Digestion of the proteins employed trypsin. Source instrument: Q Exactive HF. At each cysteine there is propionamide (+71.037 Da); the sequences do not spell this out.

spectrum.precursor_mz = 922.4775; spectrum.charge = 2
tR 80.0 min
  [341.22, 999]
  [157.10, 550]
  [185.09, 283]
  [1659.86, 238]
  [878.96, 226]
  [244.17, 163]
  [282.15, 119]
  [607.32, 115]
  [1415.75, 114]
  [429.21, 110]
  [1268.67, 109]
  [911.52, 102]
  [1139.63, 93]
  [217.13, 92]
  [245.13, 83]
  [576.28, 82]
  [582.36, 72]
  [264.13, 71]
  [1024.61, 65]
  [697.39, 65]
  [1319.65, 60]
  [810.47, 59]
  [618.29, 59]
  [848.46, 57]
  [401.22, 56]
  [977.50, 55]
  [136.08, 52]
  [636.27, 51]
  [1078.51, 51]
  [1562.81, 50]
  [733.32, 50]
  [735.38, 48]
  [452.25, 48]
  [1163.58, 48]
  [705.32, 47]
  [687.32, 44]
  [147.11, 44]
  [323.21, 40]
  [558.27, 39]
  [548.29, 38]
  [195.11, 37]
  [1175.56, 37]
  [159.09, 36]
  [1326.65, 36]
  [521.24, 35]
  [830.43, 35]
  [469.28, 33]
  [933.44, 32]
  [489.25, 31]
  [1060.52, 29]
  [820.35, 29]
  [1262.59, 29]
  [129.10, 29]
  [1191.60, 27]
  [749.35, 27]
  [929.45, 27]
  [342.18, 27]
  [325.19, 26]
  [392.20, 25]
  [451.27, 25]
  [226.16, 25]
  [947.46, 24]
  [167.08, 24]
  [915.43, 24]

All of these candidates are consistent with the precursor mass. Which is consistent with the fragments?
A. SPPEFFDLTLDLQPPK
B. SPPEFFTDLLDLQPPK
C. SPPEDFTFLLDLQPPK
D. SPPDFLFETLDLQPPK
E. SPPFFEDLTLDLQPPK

E fits best. The counts of b and y ions that match are 20 for A, 16 for B, 14 for C, 16 for D and 24 for E.

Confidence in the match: almost certain
Labelled peaks: y1-H2O (129.10), y1 (147.11), a2 (157.10), b2-H2O (167.08), b2 (185.09), internal PP (195.11), internal PF-CO (217.13), y2-H2O (226.16), y2 (244.17), internal PF (245.13), b3-H2O (264.13), b3 (282.15), y3-H2O (323.21), y3 (341.22), internal PPF (342.18), internal PFF (392.20), a4 (401.22), b4 (429.21), y4-H2O (451.27), y4-NH3 (452.25), y4 (469.28), internal PPFF (489.25), internal PFFE (521.24), a5 (548.29), b5-H2O (558.27), b5 (576.28), y5 (582.36), internal PPFFE (618.29), internal PFFED (636.27), b6-H2O (687.32), y6 (697.39), b6 (705.32), internal PPFFED (733.32), internal PFFEDL (749.35), y7 (810.47), b7 (820.35), y14^2 (830.43), y15^2 (878.96), y8 (911.52), b8-H2O (915.43), b8 (933.44), y9 (1024.61), y10 (1139.63), b11 (1262.59), y11 (1268.67), y12 (1415.75), y13 (1562.81), y14 (1659.86)